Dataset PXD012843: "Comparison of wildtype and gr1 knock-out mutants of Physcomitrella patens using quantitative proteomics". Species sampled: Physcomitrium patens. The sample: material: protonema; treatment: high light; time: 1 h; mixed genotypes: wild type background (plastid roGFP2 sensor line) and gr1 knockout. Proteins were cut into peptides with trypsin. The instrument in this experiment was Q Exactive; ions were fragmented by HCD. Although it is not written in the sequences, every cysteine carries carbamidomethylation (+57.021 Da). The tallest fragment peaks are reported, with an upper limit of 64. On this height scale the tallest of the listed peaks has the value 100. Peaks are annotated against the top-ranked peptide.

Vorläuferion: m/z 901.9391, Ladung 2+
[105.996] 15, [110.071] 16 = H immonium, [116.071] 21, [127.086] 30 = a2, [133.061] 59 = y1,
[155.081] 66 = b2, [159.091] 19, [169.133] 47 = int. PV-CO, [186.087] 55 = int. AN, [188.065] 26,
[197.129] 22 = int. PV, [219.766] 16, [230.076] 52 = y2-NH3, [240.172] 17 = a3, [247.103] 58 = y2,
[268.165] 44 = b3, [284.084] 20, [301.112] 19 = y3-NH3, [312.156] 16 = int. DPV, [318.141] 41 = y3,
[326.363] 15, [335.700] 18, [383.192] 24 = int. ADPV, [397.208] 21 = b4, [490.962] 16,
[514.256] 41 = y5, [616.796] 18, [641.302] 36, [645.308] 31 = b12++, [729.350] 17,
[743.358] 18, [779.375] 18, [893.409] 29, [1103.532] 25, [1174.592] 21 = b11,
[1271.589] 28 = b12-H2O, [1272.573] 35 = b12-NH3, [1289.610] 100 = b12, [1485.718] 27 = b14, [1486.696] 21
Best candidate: GPLENLNDHLADPVANN
Reliability: confident, 99%
Not ruled out: nothing close
Molecular formula: C76H119N23O28
Monoisotopic mass: 1801.8595 Da
Error: +2.3 ppm
Intensity explained: 71%
Bonds covered: 8 of 16
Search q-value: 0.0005
Termini: one end was not made by the enzyme